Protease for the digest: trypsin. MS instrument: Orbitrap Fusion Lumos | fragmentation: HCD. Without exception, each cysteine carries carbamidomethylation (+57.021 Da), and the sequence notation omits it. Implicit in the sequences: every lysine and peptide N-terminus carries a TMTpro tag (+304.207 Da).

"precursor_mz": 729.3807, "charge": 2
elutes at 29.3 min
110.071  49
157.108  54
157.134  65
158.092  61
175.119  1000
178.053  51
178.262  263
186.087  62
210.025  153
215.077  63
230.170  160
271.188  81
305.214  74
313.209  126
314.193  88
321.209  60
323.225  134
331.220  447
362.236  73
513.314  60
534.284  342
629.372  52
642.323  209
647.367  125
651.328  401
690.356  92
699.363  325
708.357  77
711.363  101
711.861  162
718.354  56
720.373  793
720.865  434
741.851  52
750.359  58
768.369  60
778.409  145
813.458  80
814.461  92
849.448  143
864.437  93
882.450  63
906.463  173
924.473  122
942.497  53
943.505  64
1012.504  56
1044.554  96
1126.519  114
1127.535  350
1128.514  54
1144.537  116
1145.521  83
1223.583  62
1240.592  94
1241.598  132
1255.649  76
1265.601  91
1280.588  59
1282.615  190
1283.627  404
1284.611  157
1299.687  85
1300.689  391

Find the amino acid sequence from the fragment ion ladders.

The 2+ precursor at m/z 729.3807 corresponds to a neutral mass of 1456.747 Da.

y ladder from the C-terminus, baseline water + proton = 19.018:
y1 175.119: +156.101 = R
y2 331.220: +156.101 = R
y(n) 924.473: +593.253 = an unassigned stretch
The last y ion falls 533.28 short of MH+, which corresponds to a gap that fits D + N, after taking off the terminal +304.21 (order open)

Reading from the N-terminal end, the b series starts at a proton (1.007):
b1 362.236: +361.229 = G with the terminal +304.21
b3 534.284: +172.048 = a gap that fits D + G (order open)
b4 647.367: +113.083 = L/I
b5 778.409: +131.042 = M
b6 849.448: +71.039 = A
b7 1012.504: +163.056 = Y
b8 1127.535: +115.031 = D
b9 1283.627: +156.092 = R
Whole peptide (MH+, less water) minus the last b ion: 156.12 = R

So far the sequence reads G[gap 172.048]LMAYDRR, with masses in place of the unread parts. I and L are not distinguished.

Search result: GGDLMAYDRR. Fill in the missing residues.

GD accounts for the 172.048 gap (calc. 172.048).
Total: 1456.742 Da calculated, 1456.747 Da from the precursor.

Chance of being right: 99%
Fragment annotation: 157.11 [y1-18], 158.09 [y1-17], 175.12 [y1], 305.21 [intact tag], 313.21 [y2-18], 314.19 [y2-17], 331.22 [y2], 362.24 [b1], 534.28 [b3], 642.32 [b9^2+], 647.37 [b4], 720.37 [p-18^2+], 720.87 [p-17^2+], 778.41 [b5], 849.45 [b6], 906.46 [y7-18], 924.47 [y7], 1012.50 [b7], 1127.54 [b8], 1255.65 [a9], 1283.63 [b9]